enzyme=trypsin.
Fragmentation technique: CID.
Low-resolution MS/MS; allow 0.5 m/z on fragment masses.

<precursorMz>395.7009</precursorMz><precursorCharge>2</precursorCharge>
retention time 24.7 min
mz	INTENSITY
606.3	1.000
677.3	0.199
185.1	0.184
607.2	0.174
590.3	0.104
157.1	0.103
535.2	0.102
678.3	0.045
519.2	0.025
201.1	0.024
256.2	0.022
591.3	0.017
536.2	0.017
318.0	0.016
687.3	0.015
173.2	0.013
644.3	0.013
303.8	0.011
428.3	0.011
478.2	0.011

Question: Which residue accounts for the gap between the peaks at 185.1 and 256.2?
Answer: The two peaks differ by 71.1; this matches alanine (A), residue mass 71.0.

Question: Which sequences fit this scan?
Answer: LAAGDTDK (secure)

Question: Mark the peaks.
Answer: {"157.1": "a2", "185.1": "b2", "256.2": "b3", "535.2": "y5", "536.2": "y5+i", "606.3": "y6", "607.2": "y6+i", "644.3": "b7", "677.3": "y7", "678.3": "y7+i"}